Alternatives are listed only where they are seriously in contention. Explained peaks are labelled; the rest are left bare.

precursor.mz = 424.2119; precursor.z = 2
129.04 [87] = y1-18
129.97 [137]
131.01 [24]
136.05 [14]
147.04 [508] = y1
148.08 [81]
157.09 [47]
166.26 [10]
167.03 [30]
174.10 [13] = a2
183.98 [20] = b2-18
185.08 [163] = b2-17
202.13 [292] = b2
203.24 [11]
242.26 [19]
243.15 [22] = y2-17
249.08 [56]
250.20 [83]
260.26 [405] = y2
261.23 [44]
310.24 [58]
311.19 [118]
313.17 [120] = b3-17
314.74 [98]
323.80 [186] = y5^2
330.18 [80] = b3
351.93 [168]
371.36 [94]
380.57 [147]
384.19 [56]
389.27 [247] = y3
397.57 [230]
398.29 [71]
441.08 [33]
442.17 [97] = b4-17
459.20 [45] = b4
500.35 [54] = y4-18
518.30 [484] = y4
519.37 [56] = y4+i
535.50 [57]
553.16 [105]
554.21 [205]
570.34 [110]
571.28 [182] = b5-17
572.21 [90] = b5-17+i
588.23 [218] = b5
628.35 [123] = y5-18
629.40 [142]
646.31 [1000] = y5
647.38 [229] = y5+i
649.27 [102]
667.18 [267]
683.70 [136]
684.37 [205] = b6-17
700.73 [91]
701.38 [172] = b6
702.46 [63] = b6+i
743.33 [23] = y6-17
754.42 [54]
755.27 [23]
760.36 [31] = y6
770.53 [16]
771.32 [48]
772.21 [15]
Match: SNQEEIK
How sure: 99%
Close rivals: none
Modifications: none
Theoretical neutral mass: 846.4083 Da
Intensity explained: 63%
Cleavages seen: 6 of 6
Protein: Methyl-accepting chemotaxis protein McpB (mcpB, P39215)
Organism: Bacillus subtilis
Neutral mass: 846.409 Da

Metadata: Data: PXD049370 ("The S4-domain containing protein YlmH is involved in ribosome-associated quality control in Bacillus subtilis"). Sample origin: Bacillus subtilis subsp. subtilis str. 168. Sample details: strain: 168; material: cells; medium: LB; extract: anti-FLAG affinity pull-down, in-gel tryptic digest. Proteins were digested with trypsin. Instrument for these spectra: Q Exactive Plus. Fragment tolerance: 0.5 m/z.